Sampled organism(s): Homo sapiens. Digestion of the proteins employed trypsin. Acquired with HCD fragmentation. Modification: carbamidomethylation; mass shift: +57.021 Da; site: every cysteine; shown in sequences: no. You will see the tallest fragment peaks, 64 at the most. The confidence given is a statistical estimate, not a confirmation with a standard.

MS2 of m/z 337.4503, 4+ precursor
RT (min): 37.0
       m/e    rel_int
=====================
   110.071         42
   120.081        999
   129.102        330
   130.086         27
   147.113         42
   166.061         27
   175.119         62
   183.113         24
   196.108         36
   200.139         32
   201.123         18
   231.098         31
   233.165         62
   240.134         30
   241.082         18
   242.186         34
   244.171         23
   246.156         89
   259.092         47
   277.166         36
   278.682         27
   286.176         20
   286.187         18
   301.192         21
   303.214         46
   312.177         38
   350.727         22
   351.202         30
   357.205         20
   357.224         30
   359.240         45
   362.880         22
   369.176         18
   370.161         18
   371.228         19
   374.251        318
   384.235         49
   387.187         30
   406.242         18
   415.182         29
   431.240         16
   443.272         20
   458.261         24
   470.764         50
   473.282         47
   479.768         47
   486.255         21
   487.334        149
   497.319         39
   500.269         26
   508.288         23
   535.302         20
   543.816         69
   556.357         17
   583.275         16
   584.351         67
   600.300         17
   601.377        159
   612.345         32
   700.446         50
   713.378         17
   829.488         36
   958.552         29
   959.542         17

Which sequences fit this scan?
FLKEEVNIARK (prob. 0.99)

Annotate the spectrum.
- immonium F, 120.081
- y1-H2O, 129.102
- y1-NH3, 130.086
- y1, 147.113
- internal EE-CO, 231.098
- a2, 233.165
- internal EE-H2O, 241.082
- internal LK, 242.186
- y4 2+, 244.171
- internal EE, 259.092
- y7 3+, 277.166
- y2-NH3, 286.187
- y5 2+, 301.192
- y2, 303.214
- y6 2+, 350.727
- y3-NH3, 357.224
- y9 3+, 362.880
- internal KEE-H2O, 369.176
- internal LKE, 371.228
- y3, 374.251
- internal KEE, 387.187
- y7-H2O 2+, 406.242
- y8-H2O 2+, 470.764
- y8 2+, 479.768
- internal KEEV, 486.255
- y4, 487.334
- internal LKEE, 500.269
- y9-NH3 2+, 535.302
- y9 2+, 543.816
- y5-NH3, 584.351
- y5, 601.377
- y6, 700.446
- y7, 829.488